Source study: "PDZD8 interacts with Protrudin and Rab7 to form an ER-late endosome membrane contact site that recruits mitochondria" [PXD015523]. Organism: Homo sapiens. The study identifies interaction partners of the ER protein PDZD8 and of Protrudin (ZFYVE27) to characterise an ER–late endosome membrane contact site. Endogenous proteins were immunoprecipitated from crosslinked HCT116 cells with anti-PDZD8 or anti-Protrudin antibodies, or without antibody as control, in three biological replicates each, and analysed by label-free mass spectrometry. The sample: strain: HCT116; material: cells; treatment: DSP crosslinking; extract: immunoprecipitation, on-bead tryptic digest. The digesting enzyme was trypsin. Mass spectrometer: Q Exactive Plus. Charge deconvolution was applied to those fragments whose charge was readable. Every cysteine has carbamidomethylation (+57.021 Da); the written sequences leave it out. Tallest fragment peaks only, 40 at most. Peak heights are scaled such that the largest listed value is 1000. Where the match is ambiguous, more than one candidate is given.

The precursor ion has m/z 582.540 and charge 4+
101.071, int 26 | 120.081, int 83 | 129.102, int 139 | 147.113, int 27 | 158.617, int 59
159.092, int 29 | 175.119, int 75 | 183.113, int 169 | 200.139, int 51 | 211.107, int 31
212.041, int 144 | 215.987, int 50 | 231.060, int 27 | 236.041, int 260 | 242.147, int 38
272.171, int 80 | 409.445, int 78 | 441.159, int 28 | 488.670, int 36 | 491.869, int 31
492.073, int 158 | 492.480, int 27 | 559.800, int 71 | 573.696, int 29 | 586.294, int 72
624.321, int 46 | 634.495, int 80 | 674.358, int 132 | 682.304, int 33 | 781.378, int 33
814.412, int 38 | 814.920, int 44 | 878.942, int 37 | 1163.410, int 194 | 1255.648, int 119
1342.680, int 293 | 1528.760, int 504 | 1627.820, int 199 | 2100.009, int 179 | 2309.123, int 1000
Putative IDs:
- QVDDLEVWSHTNDTIGSVRR (0.90)
Formula: C98H155N31O35 | Theoretical neutral mass: 2326.1302 Da | Intensity explained: 39% | Cleavages seen: 8 of 19 | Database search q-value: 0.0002 | Protein match: Ubiquitin carboxyl-terminal hydrolase 9X (USP9X, Q93008) | Position in protein: 898-917 | Observed mass: 2326.131 Da | Order taken from the database: Q1-V2, D3-L5, T11-R19
Peak labels: 101.071: a1, 159.092: imm(W), 175.119: y1, 200.139: a2, 211.107: b2-17, 441.159: b4-17, 559.800: y10^2, 586.294: y15^3, 682.304: b6-18, 781.378: b7-18, 814.412: y14^2, 814.920: y14^2 M+1, 878.942: y15^2, 1255.648: y11, 1342.680: y12, 1528.760: y13, 1627.820: y14, 2100.009: y18